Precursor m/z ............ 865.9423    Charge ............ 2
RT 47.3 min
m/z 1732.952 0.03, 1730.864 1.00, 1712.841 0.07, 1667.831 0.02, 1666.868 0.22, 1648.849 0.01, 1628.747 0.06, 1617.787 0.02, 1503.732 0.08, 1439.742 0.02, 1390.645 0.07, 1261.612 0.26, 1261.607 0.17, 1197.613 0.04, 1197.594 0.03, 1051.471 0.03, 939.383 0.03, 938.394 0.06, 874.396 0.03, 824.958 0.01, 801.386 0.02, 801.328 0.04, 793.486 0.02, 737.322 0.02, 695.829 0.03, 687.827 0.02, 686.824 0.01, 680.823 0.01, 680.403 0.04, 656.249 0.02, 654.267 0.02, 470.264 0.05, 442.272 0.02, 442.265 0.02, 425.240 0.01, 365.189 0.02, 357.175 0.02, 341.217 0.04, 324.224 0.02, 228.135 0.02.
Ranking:
1. LNIEPLLHFC[+57.0215]EM[+15.9949]AK (0.99)
Calculated monoisotopic mass: 1729.8531 Da
Matched intensity: 67%
Cleavages seen: 9 of 13
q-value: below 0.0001
Precursor neutral mass: 1729.870 Da
Residues the ladder does not order: P5-L6, C10-E11, M12-K14
Assignments: y3+ (365.189), y5+ (654.267), y6+ (801.328), y7+ (938.394), y8+ (1051.471), y10+ (1261.607), y11+ (1390.645), y11++ (695.829), y12+ (1503.732), y13+ (1617.787), b2+ (228.135), b3+ (341.217), b4+ (470.264), b6+ (680.403), b7+ (793.486), y7-CH4SO+ (874.396), y10-CH4SO+ (1197.613), y11-H2O++ (686.824), y12-CH4SO+ (1439.742), a4+ (442.265), prec+ (1730.864)

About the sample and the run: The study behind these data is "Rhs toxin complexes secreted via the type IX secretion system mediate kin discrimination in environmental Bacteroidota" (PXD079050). Organism: Chryseobacterium nematophagum. Conditions of this sample: material: culture supernatant (secreted proteins); time: overnight culture; extract: TCA precipitation. Enzyme used for proteolysis: trypsin. Note that the instrument was timsTOF HT.